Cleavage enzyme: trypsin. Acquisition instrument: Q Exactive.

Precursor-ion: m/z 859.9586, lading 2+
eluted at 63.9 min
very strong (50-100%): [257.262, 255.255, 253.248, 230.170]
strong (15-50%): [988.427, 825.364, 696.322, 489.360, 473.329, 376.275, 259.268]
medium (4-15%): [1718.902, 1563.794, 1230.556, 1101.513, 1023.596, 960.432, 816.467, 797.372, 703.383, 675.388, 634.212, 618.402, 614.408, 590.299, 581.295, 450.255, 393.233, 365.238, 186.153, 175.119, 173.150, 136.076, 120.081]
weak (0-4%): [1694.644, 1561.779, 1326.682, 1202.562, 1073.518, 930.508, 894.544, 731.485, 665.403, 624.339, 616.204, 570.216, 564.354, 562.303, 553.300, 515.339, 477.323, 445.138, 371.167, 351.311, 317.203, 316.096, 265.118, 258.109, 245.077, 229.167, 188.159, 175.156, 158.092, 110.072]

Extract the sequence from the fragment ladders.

The precursor ion at m/z 859.9586 carries charge 2+, so its neutral mass is 1717.903 Da.

Stepping through the y ions from the C-terminus, beginning from water plus a proton (19.018):
y1 376.275: +357.257 = K(+229.16)
y2 489.360: +113.085 = L/I
y3 618.402: +129.042 = E
y4 731.485: +113.083 = L/I
y5 894.544: +163.059 = Y
y6 1023.596: +129.052 = E
y? 1326.682: +303.086 = an unassigned stretch
Delta (MH+ - last y): 392.23 = Y with the terminal +229.16

With a proton (1.007) as the starting point, the b ladder from the N-terminus reads:
b1 393.233: +392.226 = Y with the terminal +229.16
b2 450.255: +57.022 = G
b3 581.295: +131.040 = M
b4 696.322: +115.027 = D
b5 825.364: +129.042 = E
b6 988.427: +163.063 = Y
b7 1101.513: +113.086 = L/I
b8 1230.556: +129.043 = E
Between the last b ion and the whole peptide (MH+ - H2O): 470.34 = tentatively K(+229.16) + L/I, order unknown

The match is (+229.16)-YGMDEYLEIK(+229.16) (calculated mass 1717.900 Da). These steps cannot tell L from I.

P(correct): 99%
Labelled peaks:
m/z 136.08: immonium Y
m/z 230.17: whole tag
m/z 365.24: a1
m/z 376.28: y1
m/z 393.23: b1
m/z 450.26: b2
m/z 489.36: y2
m/z 553.30: a3
m/z 581.30: b3
m/z 618.40: y3
m/z 696.32: b4
m/z 731.49: y4
m/z 797.37: a5
m/z 825.36: b5
m/z 894.54: y5
m/z 960.43: a6
m/z 988.43: b6
m/z 1023.60: y6
m/z 1073.52: a7
m/z 1101.51: b7
m/z 1202.56: a8
m/z 1230.56: b8
m/z 1326.68: y9
m/z 1718.90: parent